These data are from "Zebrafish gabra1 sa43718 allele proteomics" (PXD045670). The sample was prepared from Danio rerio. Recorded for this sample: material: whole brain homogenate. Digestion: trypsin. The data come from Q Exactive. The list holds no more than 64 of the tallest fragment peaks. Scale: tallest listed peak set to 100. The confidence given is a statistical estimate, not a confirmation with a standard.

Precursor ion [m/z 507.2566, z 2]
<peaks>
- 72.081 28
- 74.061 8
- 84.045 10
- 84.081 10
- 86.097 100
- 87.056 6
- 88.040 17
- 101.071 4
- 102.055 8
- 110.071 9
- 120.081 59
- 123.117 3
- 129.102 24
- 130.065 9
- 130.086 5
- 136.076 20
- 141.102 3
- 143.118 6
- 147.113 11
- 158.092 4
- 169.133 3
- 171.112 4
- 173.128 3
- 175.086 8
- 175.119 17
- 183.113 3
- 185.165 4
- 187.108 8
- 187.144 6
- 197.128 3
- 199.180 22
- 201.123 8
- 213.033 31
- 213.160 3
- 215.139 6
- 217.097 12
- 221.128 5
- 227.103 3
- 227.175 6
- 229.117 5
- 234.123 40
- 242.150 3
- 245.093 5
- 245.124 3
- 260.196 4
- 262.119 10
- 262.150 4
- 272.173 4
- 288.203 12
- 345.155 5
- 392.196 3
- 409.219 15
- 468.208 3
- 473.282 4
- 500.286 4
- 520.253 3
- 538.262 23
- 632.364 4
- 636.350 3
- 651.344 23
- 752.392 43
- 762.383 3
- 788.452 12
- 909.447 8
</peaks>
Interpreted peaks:
175.119 → y1
262.150 → y2
409.219 → y3
538.262 → y4
651.344 → y5
752.392 → y6
262.119 → b2
158.092 → y1-NH3
245.124 → y2-NH3
392.196 → y3-NH3
520.253 → y4-H2O
245.093 → b2-NH3
345.155 → b3-H2O
87.056 → a1
234.123 → a2
187.144 → internal TL-CO
197.128 → internal TL-H2O
215.139 → internal TL
74.061 → T immonium
84.045 → E-H2O immonium
86.097 → L/I immonium
102.055 → E immonium
120.081 → F immonium
Ranked matches:
1. NFTLEFSR - 99%
Mods: none
Elemental formula: C46H68N12O14
Explained intensity: 54%
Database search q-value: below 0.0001
Species: Danio rerio
Order not fixed by the main ion series: N1-F2